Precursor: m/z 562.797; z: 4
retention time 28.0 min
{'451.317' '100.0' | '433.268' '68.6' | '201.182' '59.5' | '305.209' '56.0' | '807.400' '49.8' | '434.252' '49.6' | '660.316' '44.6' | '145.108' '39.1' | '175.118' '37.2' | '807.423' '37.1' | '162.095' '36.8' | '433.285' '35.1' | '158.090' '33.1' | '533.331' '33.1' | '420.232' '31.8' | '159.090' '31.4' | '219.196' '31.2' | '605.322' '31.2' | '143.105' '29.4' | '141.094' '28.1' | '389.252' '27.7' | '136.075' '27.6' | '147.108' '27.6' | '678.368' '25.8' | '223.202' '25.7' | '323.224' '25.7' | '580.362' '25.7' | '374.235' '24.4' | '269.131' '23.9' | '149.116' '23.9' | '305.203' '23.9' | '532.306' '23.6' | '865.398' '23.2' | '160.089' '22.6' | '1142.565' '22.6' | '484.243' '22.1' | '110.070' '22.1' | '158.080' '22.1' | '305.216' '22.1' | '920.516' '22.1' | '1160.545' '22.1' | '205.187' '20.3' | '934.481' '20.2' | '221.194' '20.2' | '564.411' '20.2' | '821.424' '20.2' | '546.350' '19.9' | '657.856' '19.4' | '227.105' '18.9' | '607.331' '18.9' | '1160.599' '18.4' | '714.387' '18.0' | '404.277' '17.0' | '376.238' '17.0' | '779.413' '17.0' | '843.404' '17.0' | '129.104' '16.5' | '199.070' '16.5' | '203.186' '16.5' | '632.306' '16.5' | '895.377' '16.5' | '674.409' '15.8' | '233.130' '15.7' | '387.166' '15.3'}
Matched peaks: 175.12 is y1, 389.25 is y3, 605.32 is y5, 934.48 is y8, 433.27 is b1, 546.35 is b2, 674.41 is b3, 657.86 is b8(2+), 714.39 is b9(2+), 158.09 is y1-17, 1142.57 is y10-18, 843.40 is y14-17(2+), 305.21 is cleaved tag
Call: (itraq8)-QLQEERPELSESELTR
Estimated confidence: 99%
Modifications: an iTRAQ 8-plex tag on the N-terminus
Calculated mass: 2247.1650 Da
Matched intensity: 22%
Cleavages seen: 8 of 15
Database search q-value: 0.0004
Protein match: HMG box domain-containing protein (UBTF, A0ABI7WNL0)
Protein positions: 420-435
Species: Felis catus
Precursor neutral mass: 2247.159 Da

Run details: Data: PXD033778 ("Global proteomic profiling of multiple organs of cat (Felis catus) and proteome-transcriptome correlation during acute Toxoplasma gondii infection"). Species: Felis catus. Experimental condition: time: 7 days post-infection. The proteins underwent trypsin digestion. Analysis was carried out on TripleTOF 5600.